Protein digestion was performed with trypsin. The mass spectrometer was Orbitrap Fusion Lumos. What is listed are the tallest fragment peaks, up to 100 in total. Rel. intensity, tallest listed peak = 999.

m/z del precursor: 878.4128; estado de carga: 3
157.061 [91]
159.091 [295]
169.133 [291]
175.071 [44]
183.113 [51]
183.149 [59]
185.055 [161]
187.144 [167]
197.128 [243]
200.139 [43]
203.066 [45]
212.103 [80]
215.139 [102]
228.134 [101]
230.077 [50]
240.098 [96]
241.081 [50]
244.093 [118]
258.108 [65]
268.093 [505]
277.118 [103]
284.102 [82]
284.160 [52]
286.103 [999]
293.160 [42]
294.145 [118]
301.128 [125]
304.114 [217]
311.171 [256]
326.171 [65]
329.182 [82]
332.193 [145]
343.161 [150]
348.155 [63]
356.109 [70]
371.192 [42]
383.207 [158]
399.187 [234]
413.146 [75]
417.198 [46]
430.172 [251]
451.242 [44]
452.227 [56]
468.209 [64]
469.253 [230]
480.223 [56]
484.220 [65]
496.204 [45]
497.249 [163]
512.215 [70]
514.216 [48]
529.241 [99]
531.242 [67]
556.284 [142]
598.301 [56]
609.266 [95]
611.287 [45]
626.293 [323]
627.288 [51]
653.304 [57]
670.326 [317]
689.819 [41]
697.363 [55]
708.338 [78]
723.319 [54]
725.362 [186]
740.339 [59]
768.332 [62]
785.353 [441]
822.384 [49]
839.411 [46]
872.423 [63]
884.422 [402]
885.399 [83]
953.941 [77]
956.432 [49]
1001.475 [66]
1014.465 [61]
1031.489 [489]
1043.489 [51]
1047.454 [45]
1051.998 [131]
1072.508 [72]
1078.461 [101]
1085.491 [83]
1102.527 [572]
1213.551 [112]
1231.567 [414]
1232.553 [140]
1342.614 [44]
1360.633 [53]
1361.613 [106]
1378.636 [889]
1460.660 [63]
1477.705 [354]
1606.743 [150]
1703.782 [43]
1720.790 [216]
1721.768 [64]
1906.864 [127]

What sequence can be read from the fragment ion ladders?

The neutral mass calculated from the precursor m/z 878.4128 and charge 3+ is 2632.217 Da.

y ladder (C-terminus first), start = water + proton (19.018):
y ion 332.193: +313.175 = residues not identified by this step
y ion 469.253: +137.060 = H
y ion 556.284: +87.031 = S
y ion 670.326: +114.042 = N
y ion 785.353: +115.027 = D
y ion 884.422: +99.069 = V
y ion 1031.489: +147.067 = F
y ion 1102.527: +71.038 = A
y ion 1231.567: +129.040 = E
y ion 1378.636: +147.069 = F
y ion 1477.705: +99.069 = V
y ion 1606.743: +129.038 = E
y ion 1720.790: +114.047 = N
y ion 1906.864: +186.074 = W
How far from the last y ion to MH+? 726.36 = residues not identified by this step

b series, read from the N-terminus, starting from a proton (1.007):
b2 203.066: +202.059 = tentatively A + M, or D + S, order unknown
b3 304.114: +101.048 = T

Given the precursor mass, the b ion at 304.114 and the y ion at 1906.864 break bonds that are 423.25 apart: residues not identified by this step

Putting the steps together: <202.059>T<423.25>WNEVFEAFVDNSH<313.175>. This is not a full sequence.

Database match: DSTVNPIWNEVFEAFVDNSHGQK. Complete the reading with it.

202.059 Da is DS, whose residues add up to 202.059.
423.25 Da is VNPI, whose residues add up to 423.248.
313.175 Da is GQK, whose residues add up to 313.175.
The whole peptide comes to 2632.219 Da, against 2632.217 measured.

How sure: confident
Assigned peaks: 159.091 is Imm-W, 175.071 is a2, 185.055 is b2-H2O, 203.066 is b2, 212.103 is int. NP, 230.077 is int. DN, 244.093 is int. NE, 277.118 is int. FE, 286.103 is b3-H2O, 301.128 is int. WN, 304.114 is b3, 311.171 is int. VNP, 332.193 is y3, 343.161 is int. NEV, 348.155 is int. FEA, 430.172 is int. WNE, 451.242 is y4-H2O, 452.227 is y4-NH3, 469.253 is y4, 529.241 is int. WNEV, 556.284 is y5, 653.304 is y6-NH3, 670.326 is y6, 689.819 is y12++, 768.332 is y7-NH3, 785.353 is y7, 884.422 is y8, 953.941 is y16++, 1001.475 is y17-H2O++, 1014.465 is y9-NH3, 1031.489 is y9, 1085.491 is y10-NH3, 1102.527 is y10, 1213.551 is y11-H2O, 1231.567 is y11, 1360.633 is y12-H2O, 1361.613 is y12-NH3, 1378.636 is y12, 1477.705 is y13, 1606.743 is y14, 1720.790 is y15, 1906.864 is y16